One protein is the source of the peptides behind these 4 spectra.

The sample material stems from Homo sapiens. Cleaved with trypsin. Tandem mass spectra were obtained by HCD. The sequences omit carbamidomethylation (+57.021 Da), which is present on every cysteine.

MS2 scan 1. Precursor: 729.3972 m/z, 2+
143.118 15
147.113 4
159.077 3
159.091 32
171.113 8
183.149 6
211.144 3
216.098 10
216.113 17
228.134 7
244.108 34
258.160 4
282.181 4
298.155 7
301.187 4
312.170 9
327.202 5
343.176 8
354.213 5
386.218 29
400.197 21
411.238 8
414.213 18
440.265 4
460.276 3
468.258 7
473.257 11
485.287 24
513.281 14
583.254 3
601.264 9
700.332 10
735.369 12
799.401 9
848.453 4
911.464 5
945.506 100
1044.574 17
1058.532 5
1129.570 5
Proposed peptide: GIGWVPIGSMDVVK, 99%
Fragment matches: 143.118 a2, 147.113 y1, 159.091 immonium W, 171.113 b2, 183.149 PI-CO internal, 211.144 PI internal, 216.113 GW-CO internal, 228.134 b3, 244.108 GW internal, 343.176 GWV internal, 386.218 a4, 414.213 b4, 460.276 y4, 473.257 y9++, 485.287 a5, 513.281 b5, 601.264 PIGSMD internal, 735.369 y7, 848.453 y8, 945.506 y9, 1044.574 y10

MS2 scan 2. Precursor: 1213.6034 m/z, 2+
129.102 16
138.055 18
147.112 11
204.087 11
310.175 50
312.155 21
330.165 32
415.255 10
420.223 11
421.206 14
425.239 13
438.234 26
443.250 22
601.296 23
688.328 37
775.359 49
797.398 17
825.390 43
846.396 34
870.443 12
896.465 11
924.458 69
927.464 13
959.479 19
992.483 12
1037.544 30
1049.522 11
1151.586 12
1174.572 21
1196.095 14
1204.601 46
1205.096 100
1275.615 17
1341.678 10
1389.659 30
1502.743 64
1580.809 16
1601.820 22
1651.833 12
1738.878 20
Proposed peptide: ESLIMNHVLNTSQLASSYQYK, 99%
Fragment matches: 129.102 y1-H2O, 147.112 y1, 310.175 y2, 312.155 b3-H2O, 330.165 b3, 415.255 a4, 420.223 y3-H2O, 421.206 y3-NH3, 425.239 b4-H2O, 438.234 y3, 443.250 b4, 601.296 y4, 688.328 b6, 775.359 y6, 797.398 a7, 825.390 b7, 846.396 y7, 896.465 a8, 924.458 b8, 959.479 y8, 992.483 y17++, 1037.544 b9, 1151.586 b10, 1174.572 y10, 1204.601 precursor-H2O++, 1205.096 precursor-NH3++, 1275.615 y11, 1389.659 y12, 1502.743 y13, 1580.809 b14, 1601.820 y14, 1651.833 b15, 1738.878 b16

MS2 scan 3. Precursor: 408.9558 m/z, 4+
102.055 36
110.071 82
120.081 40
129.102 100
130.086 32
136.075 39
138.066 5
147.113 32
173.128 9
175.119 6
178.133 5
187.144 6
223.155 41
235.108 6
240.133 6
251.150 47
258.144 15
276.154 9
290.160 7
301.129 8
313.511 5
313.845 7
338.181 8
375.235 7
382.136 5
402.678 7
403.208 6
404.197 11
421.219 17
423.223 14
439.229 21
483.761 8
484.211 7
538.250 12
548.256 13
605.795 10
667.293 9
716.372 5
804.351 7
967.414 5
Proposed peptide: HISTVKYHEDFEK, 99%
Fragment matches: 102.055 immonium E, 110.071 immonium H, 120.081 immonium F, 129.102 y1-H2O, 130.086 y1-NH3, 136.075 immonium Y, 147.113 y1, 223.155 a2, 251.150 b2, 258.144 y2-H2O, 276.154 y2, 301.129 YH internal, 338.181 b3, 382.136 HED internal, 402.678 y6++, 404.197 b10+++, 421.219 b4-H2O, 423.223 y3, 439.229 b4, 483.761 b8++, 484.211 y7++, 538.250 y4, 548.256 y8++, 605.795 b10++, 667.293 y5, 804.351 y6, 967.414 y7

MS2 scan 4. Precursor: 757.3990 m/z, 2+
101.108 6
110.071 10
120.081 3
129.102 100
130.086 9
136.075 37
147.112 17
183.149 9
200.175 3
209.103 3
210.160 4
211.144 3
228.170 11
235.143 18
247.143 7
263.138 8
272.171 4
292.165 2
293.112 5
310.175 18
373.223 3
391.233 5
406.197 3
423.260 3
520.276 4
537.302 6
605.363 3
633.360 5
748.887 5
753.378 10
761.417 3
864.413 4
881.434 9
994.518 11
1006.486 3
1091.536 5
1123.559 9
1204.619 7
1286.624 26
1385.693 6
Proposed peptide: KVYELQSENLYK, 99%
Fragment matches: 101.108 a1, 129.102 y1-H2O, 130.086 y1-NH3, 136.075 immonium Y, 147.112 y1, 200.175 a2, 210.160 b2-H2O, 211.144 b2-NH3, 228.170 b2, 235.143 VY-CO internal, 263.138 VY internal, 292.165 y2-H2O, 293.112 YE internal, 310.175 y2, 373.223 b3-H2O, 391.233 b3, 406.197 YEL internal, 423.260 y3, 520.276 b4, 537.302 y4, 605.363 a5, 633.360 b5, 748.887 precursor-NH3++, 753.378 y6, 761.417 b6, 864.413 y7-NH3, 881.434 y7, 994.518 y8, 1091.536 b9, 1123.559 y9, 1204.619 b10, 1286.624 y10, 1385.693 y11

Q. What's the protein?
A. Nebulin (NEB, P20929).